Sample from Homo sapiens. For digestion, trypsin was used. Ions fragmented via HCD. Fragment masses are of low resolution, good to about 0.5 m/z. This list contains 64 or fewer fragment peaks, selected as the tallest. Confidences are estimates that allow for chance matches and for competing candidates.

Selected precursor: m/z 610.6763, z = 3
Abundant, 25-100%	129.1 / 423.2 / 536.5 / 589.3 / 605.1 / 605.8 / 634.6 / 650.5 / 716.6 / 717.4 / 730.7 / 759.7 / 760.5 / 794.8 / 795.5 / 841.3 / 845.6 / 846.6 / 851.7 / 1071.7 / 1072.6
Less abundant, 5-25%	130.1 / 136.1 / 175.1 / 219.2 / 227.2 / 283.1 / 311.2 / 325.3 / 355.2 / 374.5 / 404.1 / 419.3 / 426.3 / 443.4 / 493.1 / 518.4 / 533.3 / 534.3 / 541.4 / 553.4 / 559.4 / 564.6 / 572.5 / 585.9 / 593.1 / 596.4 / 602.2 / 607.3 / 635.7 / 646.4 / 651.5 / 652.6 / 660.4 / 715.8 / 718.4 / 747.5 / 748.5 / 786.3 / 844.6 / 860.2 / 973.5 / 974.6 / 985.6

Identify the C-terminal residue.
R, arginine.

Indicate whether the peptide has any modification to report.
No.

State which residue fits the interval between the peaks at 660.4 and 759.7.
They sit 99.3 apart, and that matches valine (V) (residue mass 99.1).

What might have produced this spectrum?
KLEAFAVPEKALEQTR - 99%

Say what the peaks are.
m/z 175.1: y(1)
m/z 404.1: y(3)
m/z 533.3: y(4)
m/z 536.5: y(9) 2+
m/z 585.9: y(10) 2+
m/z 589.3: b(5)
m/z 593.1: b(11) 2+
m/z 605.1: parent-H2O 3+
m/z 646.4: y(5)
m/z 660.4: b(6)
m/z 717.4: y(6)
m/z 718.4: y(6) isotope
m/z 730.7: y(13) 2+
m/z 759.7: b(7)
m/z 760.5: b(7) isotope
m/z 794.8: y(14) 2+
m/z 845.6: y(7)
m/z 851.7: y(15) 2+
m/z 974.6: y(8)
m/z 985.6: b(9)
m/z 1071.7: y(9)
m/z 1072.6: y(9) isotope

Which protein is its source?
E3 ubiquitin-protein ligase MSL2 (MSL2, Q9HCI7), residues 509 to 524.

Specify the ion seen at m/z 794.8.
m/z 794.8 corresponds to y(14) 2+, i.e. the last 14 residues (EAFAVPEKALEQTR), charge 2+.